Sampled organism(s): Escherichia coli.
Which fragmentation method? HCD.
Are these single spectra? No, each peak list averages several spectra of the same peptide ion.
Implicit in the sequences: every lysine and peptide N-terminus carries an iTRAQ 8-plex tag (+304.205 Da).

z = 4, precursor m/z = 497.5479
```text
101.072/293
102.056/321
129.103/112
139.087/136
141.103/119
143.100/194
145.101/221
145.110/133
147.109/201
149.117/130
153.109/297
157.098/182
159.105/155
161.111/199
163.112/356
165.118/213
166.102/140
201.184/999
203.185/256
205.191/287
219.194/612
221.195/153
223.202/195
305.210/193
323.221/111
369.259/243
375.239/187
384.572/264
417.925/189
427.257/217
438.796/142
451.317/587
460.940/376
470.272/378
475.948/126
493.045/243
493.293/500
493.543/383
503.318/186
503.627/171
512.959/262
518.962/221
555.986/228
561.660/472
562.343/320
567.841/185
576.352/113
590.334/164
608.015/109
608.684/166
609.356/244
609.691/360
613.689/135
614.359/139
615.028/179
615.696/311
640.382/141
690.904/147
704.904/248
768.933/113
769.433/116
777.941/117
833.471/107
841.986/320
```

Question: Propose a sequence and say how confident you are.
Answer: KREEQEQK (prob. 0.98)

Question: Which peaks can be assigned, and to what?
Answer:
ion	m/z
Q immonium	101.072
E immonium	102.056
tag ion	305.210
b1++	369.259
b4+++	384.572
b5+++	427.257
b2-NH3++	438.796
y1+	451.317
b6+++	470.272
precursor-H2O++++	493.045
precursor-NH3++++	493.293
precursor-NH3++++ 13C	493.543
b3-NH3++	503.318
b7+++	512.959
b4-NH3++	567.841
b4++	576.352
b5++	640.382
b6++	704.904
b7++	768.933
b7++ 13C	769.433